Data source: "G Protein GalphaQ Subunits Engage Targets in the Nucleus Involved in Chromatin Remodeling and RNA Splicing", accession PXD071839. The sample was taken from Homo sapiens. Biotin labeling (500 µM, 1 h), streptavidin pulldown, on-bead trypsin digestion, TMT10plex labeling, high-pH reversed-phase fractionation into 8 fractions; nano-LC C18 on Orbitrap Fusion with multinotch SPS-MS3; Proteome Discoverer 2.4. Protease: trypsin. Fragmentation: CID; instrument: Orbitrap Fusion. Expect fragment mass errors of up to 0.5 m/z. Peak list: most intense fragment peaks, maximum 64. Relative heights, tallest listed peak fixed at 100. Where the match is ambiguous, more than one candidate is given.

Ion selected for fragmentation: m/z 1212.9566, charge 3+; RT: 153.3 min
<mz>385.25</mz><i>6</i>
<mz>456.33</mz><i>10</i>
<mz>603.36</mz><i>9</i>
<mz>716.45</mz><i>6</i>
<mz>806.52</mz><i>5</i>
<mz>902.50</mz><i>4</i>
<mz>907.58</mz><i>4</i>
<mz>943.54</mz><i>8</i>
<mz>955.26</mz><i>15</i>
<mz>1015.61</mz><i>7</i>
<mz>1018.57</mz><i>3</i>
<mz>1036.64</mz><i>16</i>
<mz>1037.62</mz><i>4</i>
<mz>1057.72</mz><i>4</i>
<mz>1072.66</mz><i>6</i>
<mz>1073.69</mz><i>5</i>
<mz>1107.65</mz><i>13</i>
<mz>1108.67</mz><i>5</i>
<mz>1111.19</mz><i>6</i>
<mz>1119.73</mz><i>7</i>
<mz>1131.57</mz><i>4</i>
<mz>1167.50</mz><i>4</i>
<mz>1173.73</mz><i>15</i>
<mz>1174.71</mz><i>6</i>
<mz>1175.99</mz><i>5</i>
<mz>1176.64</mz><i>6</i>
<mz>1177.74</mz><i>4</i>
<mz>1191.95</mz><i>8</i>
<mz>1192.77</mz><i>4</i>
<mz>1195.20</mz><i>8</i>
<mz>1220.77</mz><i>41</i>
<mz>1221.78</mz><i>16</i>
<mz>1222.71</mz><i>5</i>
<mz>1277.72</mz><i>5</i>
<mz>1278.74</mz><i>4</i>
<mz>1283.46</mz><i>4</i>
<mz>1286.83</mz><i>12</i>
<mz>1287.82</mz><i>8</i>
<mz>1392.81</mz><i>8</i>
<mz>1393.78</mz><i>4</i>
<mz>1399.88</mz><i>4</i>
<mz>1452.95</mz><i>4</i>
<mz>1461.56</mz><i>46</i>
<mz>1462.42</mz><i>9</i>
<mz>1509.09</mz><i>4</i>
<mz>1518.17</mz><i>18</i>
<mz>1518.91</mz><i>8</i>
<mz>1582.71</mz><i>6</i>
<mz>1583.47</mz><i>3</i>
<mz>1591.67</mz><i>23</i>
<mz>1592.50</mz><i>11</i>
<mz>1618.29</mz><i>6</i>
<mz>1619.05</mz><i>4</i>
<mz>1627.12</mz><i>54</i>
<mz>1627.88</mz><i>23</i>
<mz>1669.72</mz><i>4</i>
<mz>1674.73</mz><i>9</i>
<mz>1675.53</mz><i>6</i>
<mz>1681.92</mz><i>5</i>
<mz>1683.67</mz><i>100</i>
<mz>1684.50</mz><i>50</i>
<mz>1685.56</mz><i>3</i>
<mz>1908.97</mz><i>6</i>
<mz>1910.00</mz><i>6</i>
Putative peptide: [TMTpro]-LC[Carbamidomethyl]EVTEAIGDC[Carbamidomethyl]ENLSELILTENLLM[Oxidation]ALPR, probability 0.99
PTMs: a TMTpro tag on the N-terminus, carbamidomethylation on C2, carbamidomethylation on C11 and oxidation on M25
Molecular formula: C149[13C]7H263N37[15N]2O53S3
Monoisotopic mass: 3635.8421 Da
Matched intensity: 71%
Bond coverage: 19 of 28
Organism: Homo sapiens
Annotation:
- 385.25: y3
- 456.33: y4
- 603.36: y5
- 716.45: y6
- 943.54: y8
- 1072.66: y9
- 1173.73: y10
- 1286.83: y11
- 1399.88: y12
- 806.52: b4
- 907.58: b5
- 1036.64: b6
- 1107.65: b7
- 1220.77: b8
- 1277.72: b9
- 1392.81: b10
- 1681.92: b12
- 1908.97: b14
- 955.26: b14^2
- 1119.73: b17^2
- 1283.46: b20^2
- 1461.56: b23^2
- 1518.17: b24^2
- 1591.67: b25^2
- 1627.12: b26^2
- 1683.67: b27^2
- 1018.57: b6-H2O
- 1674.73: b27-H2O^2
- 1037.62: b6 isotope
- 1073.69: y9 isotope
- 1108.67: b7 isotope
- 1174.71: y10 isotope
- 1221.78: b8 isotope
- 1278.74: b9 isotope
- 1287.82: y11 isotope
- 1393.78: b10 isotope
- 1910.00: b14 isotope